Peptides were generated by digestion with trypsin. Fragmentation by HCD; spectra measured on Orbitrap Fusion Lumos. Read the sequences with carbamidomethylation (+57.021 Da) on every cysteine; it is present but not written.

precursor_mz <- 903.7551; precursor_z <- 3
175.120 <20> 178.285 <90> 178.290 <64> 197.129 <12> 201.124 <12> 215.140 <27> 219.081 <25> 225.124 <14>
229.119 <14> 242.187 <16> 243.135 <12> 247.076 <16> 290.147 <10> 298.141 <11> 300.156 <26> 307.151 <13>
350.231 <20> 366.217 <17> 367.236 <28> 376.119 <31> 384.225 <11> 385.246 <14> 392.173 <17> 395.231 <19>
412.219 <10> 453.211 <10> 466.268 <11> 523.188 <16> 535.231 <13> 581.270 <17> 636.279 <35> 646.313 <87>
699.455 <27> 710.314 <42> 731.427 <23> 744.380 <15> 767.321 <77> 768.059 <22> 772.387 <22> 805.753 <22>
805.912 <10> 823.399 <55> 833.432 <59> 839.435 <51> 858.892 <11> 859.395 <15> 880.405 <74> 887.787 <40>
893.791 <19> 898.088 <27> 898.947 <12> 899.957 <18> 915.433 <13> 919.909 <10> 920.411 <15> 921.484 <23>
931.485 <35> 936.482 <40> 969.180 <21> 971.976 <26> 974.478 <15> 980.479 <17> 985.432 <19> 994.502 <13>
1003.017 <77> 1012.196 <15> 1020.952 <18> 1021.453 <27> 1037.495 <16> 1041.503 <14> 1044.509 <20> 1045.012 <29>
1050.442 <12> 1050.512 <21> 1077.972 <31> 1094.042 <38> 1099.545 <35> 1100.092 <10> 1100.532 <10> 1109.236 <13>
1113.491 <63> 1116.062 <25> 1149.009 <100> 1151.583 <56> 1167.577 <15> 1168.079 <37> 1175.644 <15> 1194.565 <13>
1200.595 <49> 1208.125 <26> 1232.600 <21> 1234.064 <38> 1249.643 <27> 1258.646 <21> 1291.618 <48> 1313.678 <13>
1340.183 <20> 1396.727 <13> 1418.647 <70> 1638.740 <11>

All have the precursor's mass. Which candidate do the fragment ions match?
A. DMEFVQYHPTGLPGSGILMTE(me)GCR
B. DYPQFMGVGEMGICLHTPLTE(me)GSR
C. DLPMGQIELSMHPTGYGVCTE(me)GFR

Option A. Tally of matched b and y ions: 24 for A, 2 for B and 3 for C.

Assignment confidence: 0.90
Peak identities: 646.313 = y12^2+ | 767.321 = y6 | 880.405 = y7 | 1418.647 = b12 | 1291.618 = y12 | 1094.042 = y20^2+ | 1168.079 = y21^2+ M+1 | 636.279 = y5 | 376.119 = b3 | 1045.012 = y19^2+ M+1 | 898.088 = precursor-17^3+ | 971.976 = b18^2+ | 219.081 = a2 | 1050.512 = y9 | 1044.509 = y19^2+ | 175.120 = y1 | 980.479 = y18^2+ | 392.173 = y3 | 523.188 = b4 | 247.076 = b2 | 1037.495 = b19^2+ | 859.395 = b16^2+ M+1 | 1167.577 = y21^2+ | 915.433 = b17^2+ | 1194.565 = y11 | 535.231 = y4 | 1050.442 = b8 | 898.947 = y17^2+ | 858.892 = b16^2+ | 466.268 = PTGLP internal | 412.219 = PGSGI internal